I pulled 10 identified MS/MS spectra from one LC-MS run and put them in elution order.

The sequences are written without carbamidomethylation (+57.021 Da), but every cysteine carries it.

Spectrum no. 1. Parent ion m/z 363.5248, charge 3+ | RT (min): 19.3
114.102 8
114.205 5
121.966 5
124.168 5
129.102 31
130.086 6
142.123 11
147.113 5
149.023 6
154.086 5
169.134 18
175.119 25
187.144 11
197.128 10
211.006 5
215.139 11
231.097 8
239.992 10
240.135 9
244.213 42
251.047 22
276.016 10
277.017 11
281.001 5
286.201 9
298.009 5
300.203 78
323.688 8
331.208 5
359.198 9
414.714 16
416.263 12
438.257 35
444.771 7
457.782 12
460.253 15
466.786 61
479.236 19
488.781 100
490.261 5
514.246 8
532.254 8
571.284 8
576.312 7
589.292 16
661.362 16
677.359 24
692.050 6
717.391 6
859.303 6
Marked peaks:
ion	m/z
y1	175.119
y8-H2O 2+	479.236
y7-H2O 2+	414.714
y5	589.292
y4	460.253
a2	215.139
y6 2+	359.198
y5-H2O	571.284
y6	717.391
y3	331.208
Putative IDs: {"IEEKEEGVR": "confident, 99%"}
Source protein: Uncharacterized protein (EHI_126970, C4LWX3)
Location: 246-254

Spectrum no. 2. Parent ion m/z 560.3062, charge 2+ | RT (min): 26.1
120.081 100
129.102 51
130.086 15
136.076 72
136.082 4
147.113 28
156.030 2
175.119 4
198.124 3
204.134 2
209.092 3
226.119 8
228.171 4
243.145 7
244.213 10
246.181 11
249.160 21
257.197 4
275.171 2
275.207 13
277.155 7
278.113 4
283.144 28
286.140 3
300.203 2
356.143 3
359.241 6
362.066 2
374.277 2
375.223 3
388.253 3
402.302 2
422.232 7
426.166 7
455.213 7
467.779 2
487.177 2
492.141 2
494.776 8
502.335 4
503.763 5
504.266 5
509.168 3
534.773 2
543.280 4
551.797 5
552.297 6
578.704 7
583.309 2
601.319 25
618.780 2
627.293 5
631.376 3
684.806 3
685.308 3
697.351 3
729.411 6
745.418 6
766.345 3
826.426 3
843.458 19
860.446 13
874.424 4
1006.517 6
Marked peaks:
ion	m/z
immonium Y	136.076
y1-H2O	129.102
y1	147.113
y5	601.319
a2	249.160
y7	843.458
y1-NH3	130.086
y2	246.181
b2	277.155
y7 2+	422.232
int. PEEV	455.213
prec-NH3 2+ isotope	552.297
y8	1006.517
y6	729.411
prec-NH3 2+	551.797
y4	504.266
y8 2+	503.763
b7	874.424
y2-H2O	228.171
y7-NH3	826.426
y3	375.223
int. PEE	356.143
y5-H2O	583.309
Putative IDs: {"LYNKPEEVK": "confident, 99%"}
Source protein: Uncharacterized protein (EHI_083620, C4M946)
Location: 902-910

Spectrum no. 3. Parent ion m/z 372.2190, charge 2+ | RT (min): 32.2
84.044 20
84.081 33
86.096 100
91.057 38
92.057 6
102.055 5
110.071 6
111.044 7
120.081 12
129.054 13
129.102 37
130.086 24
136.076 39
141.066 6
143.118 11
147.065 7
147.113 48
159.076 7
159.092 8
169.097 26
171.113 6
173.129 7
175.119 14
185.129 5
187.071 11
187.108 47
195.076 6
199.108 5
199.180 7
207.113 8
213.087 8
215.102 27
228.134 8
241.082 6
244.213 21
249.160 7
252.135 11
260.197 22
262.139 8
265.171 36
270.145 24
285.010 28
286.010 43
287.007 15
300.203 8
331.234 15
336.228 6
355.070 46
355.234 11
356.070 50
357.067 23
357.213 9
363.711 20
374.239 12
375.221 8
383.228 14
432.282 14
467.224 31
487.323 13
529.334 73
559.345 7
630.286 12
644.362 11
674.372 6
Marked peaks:
ion	m/z
immonium L/I	86.096
y5	529.334
y1	147.113
a2	187.108
y1-H2O	129.102
y5 2+	265.171
immonium K-NH3	84.081
b2	215.102
int. PTA	270.145
y1-NH3	130.086
y2	260.197
y3	331.234
y4	432.282
int. PTAL	383.228
y6	644.362
int. PTA-H2O	252.135
Putative IDs: {"VDPTALK": "confident, 99%"}
Source protein: Aspartate--ammonia ligase, putative (EHI_148470, C4LT17)
Location: 267-273

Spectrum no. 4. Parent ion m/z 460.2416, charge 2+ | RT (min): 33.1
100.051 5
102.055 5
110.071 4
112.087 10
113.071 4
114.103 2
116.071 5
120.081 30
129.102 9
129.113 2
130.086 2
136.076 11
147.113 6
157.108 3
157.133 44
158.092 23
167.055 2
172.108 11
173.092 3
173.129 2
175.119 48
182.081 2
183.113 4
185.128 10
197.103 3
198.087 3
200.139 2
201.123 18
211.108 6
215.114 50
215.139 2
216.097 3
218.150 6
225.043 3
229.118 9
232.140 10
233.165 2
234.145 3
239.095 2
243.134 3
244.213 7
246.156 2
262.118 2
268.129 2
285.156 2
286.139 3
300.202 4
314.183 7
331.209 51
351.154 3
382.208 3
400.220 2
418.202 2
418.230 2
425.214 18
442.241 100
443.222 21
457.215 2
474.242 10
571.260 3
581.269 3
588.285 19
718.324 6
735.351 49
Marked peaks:
ion	m/z
y6	735.351
y1	175.119
a2	157.133
immonium F	120.081
y1-NH3	158.092
y5	588.285
b2	185.128
immonium R-NH3	112.087
y4	474.242
b3-H2O	314.183
y6-NH3	718.324
y1-H2O	157.108
y5-NH3	571.260
immonium R	129.113
y4-NH3	457.215
y2	246.156
Putative IDs: {"AIFNNNAR": "confident, 99%"}
Source protein: Cysteine proteinase, putative (EHI_168240, A0A8U0WQ39)
Location: 37-44

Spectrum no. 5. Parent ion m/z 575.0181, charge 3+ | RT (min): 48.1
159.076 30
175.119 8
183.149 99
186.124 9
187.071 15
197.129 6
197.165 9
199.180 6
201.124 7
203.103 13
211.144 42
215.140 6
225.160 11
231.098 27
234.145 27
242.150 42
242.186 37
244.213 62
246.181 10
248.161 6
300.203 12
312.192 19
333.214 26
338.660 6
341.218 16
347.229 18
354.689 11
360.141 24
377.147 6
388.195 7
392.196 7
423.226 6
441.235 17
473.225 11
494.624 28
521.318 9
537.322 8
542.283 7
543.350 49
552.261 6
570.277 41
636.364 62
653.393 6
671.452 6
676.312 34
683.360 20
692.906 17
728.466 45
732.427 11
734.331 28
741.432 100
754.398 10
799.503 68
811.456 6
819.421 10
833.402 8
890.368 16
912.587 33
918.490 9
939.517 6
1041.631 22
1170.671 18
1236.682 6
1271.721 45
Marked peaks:
ion	m/z
y14 2+	741.432
int. PI-CO	183.149
y8	799.503
y12 2+	636.364
y5	543.350
y12	1271.721
y7	728.466
int. PI	211.144
int. IAG	242.150
int. PITEE	570.277
b2	242.186
y9	912.587
y14 3+	494.624
int. TE	231.098
int. TEE	360.141
y10	1041.631
int. PITEEI	683.360
int. PIT	312.192
y3	347.229
y11	1170.671
int. PITE	441.235
y13 2+	692.906
int. TE-CO	203.103
y14-H2O 2+	732.427
int. ITEE	473.225
b2-NH3	225.160
y2	246.181
int. GK	186.124
y10 2+	521.318
y15 3+	537.322
int. VT	201.124
y4-NH3 2+	215.140
int. PV	197.129
b7	811.456
Putative IDs: {"LKPITEEIAGKPVTVK": "confident, 99%"}
Source protein: Nuclease domain containing protein (EHI_101240, C4M8B5)
Location: 725-740

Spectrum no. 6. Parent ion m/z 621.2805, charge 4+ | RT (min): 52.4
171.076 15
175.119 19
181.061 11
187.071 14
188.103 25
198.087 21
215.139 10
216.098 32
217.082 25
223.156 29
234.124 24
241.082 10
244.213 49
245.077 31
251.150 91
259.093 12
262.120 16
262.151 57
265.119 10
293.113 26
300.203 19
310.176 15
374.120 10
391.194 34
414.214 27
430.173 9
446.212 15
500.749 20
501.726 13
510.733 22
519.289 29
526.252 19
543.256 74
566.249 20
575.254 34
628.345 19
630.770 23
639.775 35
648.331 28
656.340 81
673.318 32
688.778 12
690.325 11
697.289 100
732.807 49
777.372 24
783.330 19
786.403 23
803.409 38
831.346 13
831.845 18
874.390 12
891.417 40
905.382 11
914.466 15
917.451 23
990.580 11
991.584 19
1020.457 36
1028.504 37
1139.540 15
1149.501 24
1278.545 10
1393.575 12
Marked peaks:
ion	m/z
y11 2+	697.289
b2	251.150
b5	656.340
b4	543.256
y2	262.151
y12 2+	732.807
y7	891.417
b6	803.409
y8	1020.457
y10 2+	639.775
y9 2+	575.254
y3	391.194
int. NT	216.098
int. DE	245.077
y4	519.289
a2	223.156
y5	648.331
b3	414.214
int. YE	293.113
int. NT-CO	188.103
int. ES	217.082
int. FN-CO	234.124
y6	777.372
y9	1149.501
y10-H2O 2+	630.770
b7	917.451
y8 2+	510.733
int. NT-H2O	198.087
y9-H2O 2+	566.249
b8-H2O 2+	500.749
y1	175.119
y13 2+	783.330
a5	628.345
y14-NH3 2+	831.845
int. FN	262.120
y7 2+	446.212
int. AD	187.071
y14-H2O 2+	831.346
y8-H2O 2+	501.726
y11-NH3 2+	688.778
int. EE	259.093
y7-NH3	874.390
y11	1393.575
y15-NH3 2+	905.382
int. DEE	374.120
int. EE-H2O	241.082
int. YE-CO	265.119
y10	1278.545
int. HYE	430.173
Putative IDs: {"IHYEIFNTADEEENEEKESR": "confident, 99%"}
Source protein: Coatomer subunit beta (EHI_088220, A0A8U0WPB4)
Location: 638-657

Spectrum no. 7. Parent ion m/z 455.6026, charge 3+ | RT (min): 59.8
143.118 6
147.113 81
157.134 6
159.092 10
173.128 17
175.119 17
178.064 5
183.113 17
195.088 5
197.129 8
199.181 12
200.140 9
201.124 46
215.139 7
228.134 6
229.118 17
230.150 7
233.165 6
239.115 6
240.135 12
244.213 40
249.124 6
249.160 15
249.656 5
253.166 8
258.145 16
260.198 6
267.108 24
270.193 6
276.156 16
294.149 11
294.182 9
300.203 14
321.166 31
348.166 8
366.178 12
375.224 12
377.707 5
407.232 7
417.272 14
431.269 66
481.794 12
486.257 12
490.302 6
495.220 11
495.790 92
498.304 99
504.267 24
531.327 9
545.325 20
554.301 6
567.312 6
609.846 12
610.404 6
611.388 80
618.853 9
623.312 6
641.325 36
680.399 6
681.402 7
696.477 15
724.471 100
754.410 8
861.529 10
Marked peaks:
ion	m/z
b6	724.471
b4	498.304
b8 2+	495.790
y1	147.113
b5	611.388
b7 2+	431.269
int. LD-CO	201.124
y5	641.325
y5 2+	321.166
y4	504.267
int. HE	267.108
b9 2+	545.325
int. LD	229.118
y2-H2O	258.145
y2	276.156
a6	696.477
int. HEV	366.178
b10 2+	609.846
y3	375.224
y4-H2O	486.257
int. HEVE	495.220
b7	861.529
b2-NH3	253.166
int. HEV-H2O	348.166
y6	754.410
b2	270.193
int. HE-CO	239.115
y5-H2O	623.312
b4 2+	249.656
y6 2+	377.707
Putative IDs: {"IRLDILHEVEK": "confident, 99%"}
Source protein: fructose-bisphosphate aldolase (EHI_098570, C4LXD7)
Location: 209-219

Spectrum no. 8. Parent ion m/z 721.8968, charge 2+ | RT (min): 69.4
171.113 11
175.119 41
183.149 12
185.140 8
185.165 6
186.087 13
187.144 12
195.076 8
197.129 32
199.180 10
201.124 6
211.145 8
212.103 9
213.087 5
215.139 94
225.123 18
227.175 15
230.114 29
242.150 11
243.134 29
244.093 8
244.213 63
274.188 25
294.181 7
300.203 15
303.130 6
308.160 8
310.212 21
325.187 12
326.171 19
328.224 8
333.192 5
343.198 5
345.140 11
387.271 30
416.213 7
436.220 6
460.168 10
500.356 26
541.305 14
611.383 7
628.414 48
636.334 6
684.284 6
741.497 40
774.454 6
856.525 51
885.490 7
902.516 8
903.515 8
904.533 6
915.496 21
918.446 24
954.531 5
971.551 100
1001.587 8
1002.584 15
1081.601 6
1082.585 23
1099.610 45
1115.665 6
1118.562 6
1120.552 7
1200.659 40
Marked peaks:
ion	m/z
y8	971.551
a2	215.139
y7	856.525
y5	628.414
y9	1099.610
y1	175.119
y6	741.497
y10	1200.659
y3	387.271
b2	243.134
int. TQ	230.114
y4	500.356
y2	274.188
y9-NH3	1082.585
b3-H2O	326.171
b2-H2O	225.123
int. LL	227.175
y9-H2O 2+	541.305
int. LTQ-H2O	325.187
int. TQD	345.140
int. IQ	242.150
int. TQDD	460.168
int. LL-CO	199.180
int. TQ-H2O	212.103
int. QD	244.093
y5-NH3	611.383
y9-H2O	1081.601
b6-H2O	684.284
int. LTQ	343.198
y8-NH3	954.531
Putative IDs: {"ELTQDDIQLLVR": "confident, 99%"}
Source protein: Eukaryotic translation initiation factor 5B (EHI_127340, C4LX06)
Location: 871-882

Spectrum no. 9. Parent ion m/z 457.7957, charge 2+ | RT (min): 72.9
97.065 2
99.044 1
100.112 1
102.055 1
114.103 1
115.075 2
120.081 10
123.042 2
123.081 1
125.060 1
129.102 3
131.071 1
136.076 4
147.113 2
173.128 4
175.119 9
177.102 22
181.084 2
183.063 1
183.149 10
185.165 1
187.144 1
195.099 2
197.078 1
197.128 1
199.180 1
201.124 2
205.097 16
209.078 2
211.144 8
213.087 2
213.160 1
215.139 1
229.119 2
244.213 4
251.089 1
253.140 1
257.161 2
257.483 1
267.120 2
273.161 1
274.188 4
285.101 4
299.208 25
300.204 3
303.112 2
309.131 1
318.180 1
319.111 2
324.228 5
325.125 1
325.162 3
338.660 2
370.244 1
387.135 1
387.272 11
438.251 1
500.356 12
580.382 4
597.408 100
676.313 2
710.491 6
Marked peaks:
ion	m/z
y5	597.408
y5 2+	299.208
a2	177.102
b2	205.097
y4	500.356
y3	387.272
immonium F	120.081
int. IP-CO	183.149
y1	175.119
int. IP	211.144
y6	710.491
int. IPL	324.228
y5-NH3	580.382
y2	274.188
y2-NH3	257.161
int. IV-CO	185.165
int. IV	213.160
y3-NH3	370.244
b3	318.180
Putative IDs: {"GFIPLIVR": "confident, 99%"}
Source protein: Wntless-like transmembrane domain-containing protein (EHI_137920, C4LZF3)
Location: 313-320

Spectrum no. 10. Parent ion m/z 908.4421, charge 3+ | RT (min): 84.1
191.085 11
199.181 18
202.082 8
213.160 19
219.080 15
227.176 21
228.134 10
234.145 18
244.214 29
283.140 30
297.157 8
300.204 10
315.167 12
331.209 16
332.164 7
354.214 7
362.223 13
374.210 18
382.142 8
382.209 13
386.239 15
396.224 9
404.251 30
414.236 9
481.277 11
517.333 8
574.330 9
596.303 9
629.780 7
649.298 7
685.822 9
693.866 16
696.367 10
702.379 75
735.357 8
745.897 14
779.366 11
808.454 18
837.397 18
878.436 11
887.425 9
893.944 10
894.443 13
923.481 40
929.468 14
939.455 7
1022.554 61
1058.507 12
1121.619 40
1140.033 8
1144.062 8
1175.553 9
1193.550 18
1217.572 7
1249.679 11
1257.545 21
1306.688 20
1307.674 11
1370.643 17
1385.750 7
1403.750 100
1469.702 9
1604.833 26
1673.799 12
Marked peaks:
ion	m/z
b2	227.176
y11	1257.545
b3	374.210
y11-CH4SO	1193.550
a2	199.181
y15 2+	837.397
y12	1370.643
y3	331.209
y17 2+	929.468
y16 2+ isotope	894.443
y15	1673.799
y19 2+	1058.507
y16 2+	893.944
y12 2+	685.822
y21 2+	1175.553
y5	574.330
y13	1469.702
y20 2+	1140.033
y13 2+	735.357
int. M[Oxidation]AY	382.142
y8	939.455
int. LM[Oxidation]A	332.164
Putative IDs: {"LLM[Oxidation]AYEEAIGFVIGNM[Oxidation]SYDKDGVR": "confident, 99%"}
Source protein: Phosphoglucomutase/phosphomannomutase family protein (EHI_185280, C4M3Z6)
Location: 404-427

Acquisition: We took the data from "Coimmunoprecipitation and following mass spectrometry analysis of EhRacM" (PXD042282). organism=Entamoeba histolytica HM-1:IMSS. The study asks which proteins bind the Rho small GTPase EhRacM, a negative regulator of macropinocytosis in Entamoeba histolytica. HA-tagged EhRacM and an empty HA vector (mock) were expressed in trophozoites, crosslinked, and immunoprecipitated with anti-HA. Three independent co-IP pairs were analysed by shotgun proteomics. Recorded for this sample: strain: HM-1:IMSS; material: trophozoites; genotype: HA-EhRacM overexpression; treatment: DSP crosslinking; medium: BIS medium; extract: anti-HA co-immunoprecipitation eluate. Proteolytic enzyme: trypsin. The mass spectrometer used for acquisition was Orbitrap Fusion Lumos.